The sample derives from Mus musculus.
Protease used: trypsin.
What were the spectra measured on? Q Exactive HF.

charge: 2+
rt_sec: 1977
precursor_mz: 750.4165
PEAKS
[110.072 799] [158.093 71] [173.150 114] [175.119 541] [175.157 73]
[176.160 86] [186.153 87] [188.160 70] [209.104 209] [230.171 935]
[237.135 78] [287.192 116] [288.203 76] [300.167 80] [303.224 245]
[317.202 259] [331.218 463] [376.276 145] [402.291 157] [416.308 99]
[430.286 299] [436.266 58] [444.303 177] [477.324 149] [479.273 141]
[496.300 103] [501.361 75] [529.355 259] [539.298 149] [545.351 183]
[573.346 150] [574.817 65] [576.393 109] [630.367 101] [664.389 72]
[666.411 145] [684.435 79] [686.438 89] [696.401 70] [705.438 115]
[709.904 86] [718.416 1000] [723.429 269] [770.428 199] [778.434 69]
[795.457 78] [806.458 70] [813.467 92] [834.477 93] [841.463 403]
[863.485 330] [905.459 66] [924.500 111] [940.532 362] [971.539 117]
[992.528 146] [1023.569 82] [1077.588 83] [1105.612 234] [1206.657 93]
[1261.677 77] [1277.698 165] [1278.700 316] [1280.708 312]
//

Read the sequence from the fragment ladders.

The uncharged mass of the precursor at m/z 750.4165 (2+) is 1498.818 Da.

We read the y series from the C-terminus, starting from water plus a proton (19.018):
y1 175.119: +156.101 = R
y2 288.203: +113.084 = L/I
y4 496.300: +208.097 = perhaps A + H (order unknown)
y6 666.411: +170.111 = perhaps A + V, or G + L/I (order unknown)
y7 723.429: +57.018 = G
From the final y ion to the whole peptide (MH+): 776.40 = a stretch of undetermined residues

From a start of one proton (1.007), the b ions read from the N-terminal end:
b1 331.218: +330.211 = T with the terminal +229.16
b2 444.303: +113.085 = L/I
b3 573.346: +129.043 = E
b4 630.367: +57.021 = G
b? 905.459: +275.092 = perhaps M(+15.99) + Q (order unknown)

The complement of y 723.429 lies 147.04 from b 630.367: M(+15.99)
The complement of y 666.411 lies 71.04 from b 905.459: A
The complement of y 496.300 lies 99.07 from b 905.459: V

The steps fix [TMT6plex]-TLEGM[Oxidation]GAV<gap 208.097>LR, where a mass stands for residues that they leave open. L is written for L/I.

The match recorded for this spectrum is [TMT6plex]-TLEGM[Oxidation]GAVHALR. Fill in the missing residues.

- HA: calculated 208.096, observed 208.097
The whole peptide comes to 1498.813 Da, against 1498.818 measured.

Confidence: 0.99
Fragment matches:
y1: 175.119
y2: 288.203
y4: 496.300
y6: 666.411
y7: 723.429
b1: 331.218
b2: 444.303
b3: 573.346
b4: 630.367
b7: 905.459
y1-NH3: 158.093
y4-NH3: 479.273
y9-CH4SO: 863.485
y10-CH4SO: 992.528
y11-CH4SO: 1105.612
b6-CH4SO: 770.428
b7-CH4SO: 841.463
b8-CH4SO: 940.532
b9-CH4SO: 1077.588
a1: 303.224
a2: 416.308
a3: 545.351
precursor-CH4SO^2: 718.416
imm H: 110.072
cleaved tag: 230.171
Further peaks fit a co-eluting peptide: [TMT6plex]-SIVHEEVTK[TMT6plex]/2 at m/z 750.45, with y1 376.276, b2 430.286, y2 477.324, b3 529.355, y3 576.393, y4 705.438, b5 795.457, y5 834.477, b6 924.500, y6 971.539, b7 1023.569